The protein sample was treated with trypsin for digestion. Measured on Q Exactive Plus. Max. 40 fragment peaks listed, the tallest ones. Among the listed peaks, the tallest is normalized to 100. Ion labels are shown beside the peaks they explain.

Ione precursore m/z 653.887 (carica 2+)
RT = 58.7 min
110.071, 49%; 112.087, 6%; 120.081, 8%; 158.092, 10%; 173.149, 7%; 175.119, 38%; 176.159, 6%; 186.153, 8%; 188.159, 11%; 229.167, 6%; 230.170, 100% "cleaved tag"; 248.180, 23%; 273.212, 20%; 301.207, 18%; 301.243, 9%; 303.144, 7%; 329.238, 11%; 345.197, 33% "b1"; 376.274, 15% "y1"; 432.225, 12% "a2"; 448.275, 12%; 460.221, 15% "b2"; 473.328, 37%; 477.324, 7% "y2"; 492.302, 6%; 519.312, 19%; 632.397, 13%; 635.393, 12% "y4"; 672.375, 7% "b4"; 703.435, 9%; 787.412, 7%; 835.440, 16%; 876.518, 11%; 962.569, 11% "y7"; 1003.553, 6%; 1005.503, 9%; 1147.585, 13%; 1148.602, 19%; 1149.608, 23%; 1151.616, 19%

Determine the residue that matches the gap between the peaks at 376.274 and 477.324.
Observed 101.050, residue mass 101.048, matched to threonine (T).

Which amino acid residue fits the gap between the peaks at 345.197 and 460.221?
Spacing 115.024 -> aspartate (D), residue mass 115.027.

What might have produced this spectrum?
(tmt)-N(deam)DLVSATK(tmt) - 99%

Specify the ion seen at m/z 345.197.
The ion b1 accounts for m/z 345.197: the first residue (N), charge 1+.

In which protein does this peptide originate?
Inter-alpha-trypsin inhibitor heavy chain 2 (ITIH2, A0AAA9RW75), residues 433 to 440.

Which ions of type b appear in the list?
b1, b2 and b4.

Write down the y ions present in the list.
y1, y2, y4 and y7.